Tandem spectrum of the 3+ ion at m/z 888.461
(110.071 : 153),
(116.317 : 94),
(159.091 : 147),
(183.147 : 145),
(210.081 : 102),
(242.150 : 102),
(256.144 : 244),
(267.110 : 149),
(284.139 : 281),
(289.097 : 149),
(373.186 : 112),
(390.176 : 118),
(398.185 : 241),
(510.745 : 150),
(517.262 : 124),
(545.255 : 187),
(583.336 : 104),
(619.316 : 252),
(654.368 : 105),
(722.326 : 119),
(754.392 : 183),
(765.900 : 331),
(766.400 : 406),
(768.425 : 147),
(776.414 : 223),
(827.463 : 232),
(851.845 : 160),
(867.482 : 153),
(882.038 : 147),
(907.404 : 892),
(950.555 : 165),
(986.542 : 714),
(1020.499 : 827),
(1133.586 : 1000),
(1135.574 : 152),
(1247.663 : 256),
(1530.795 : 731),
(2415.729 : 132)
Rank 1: HEPVGVCGQIIPWNFPLLMQAWK (probable, 90%)
Modifications: none
Monoisotopic mass: 2662.3552 Da
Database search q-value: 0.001
Protein: Aldehyde dehydrogenase, mitochondrial (Aldh2, P47738)
Precursor neutral mass: 2662.361 Da
Stretches of unproven order: H1-E2, P3-V6, P12-W13, N14-F15, P16-L17, L18-K23
Annotated peaks:
mz,ion
1133.586,b11
907.404,b9
1020.499,b10
1530.795,y12
986.542,y8
766.400,y12++ isotope
765.900,y12++
284.139,internal PW
1247.663,y10
619.316,b6
256.144,internal PW-CO
398.185,internal PWN
776.414,y6
545.255,internal PWNF
110.071,imm(H)
510.745,b10++
267.110,b2
289.097,internal CGQ
159.091,imm(W)
722.326,b7
390.176,b8++
654.368,internal PLLMQA
242.150,internal QI

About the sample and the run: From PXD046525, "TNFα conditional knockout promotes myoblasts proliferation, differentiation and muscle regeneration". The analysed material came from Mus musculus. The sample: material: primary myoblasts; genotype: floxed control (Tnf flox); time: 2 days differentiation; extract: cytoplasmic protein fraction. The digestion used trypsin. Spectra were acquired by HCD fragmentation; the instrument was Orbitrap Exploris 480.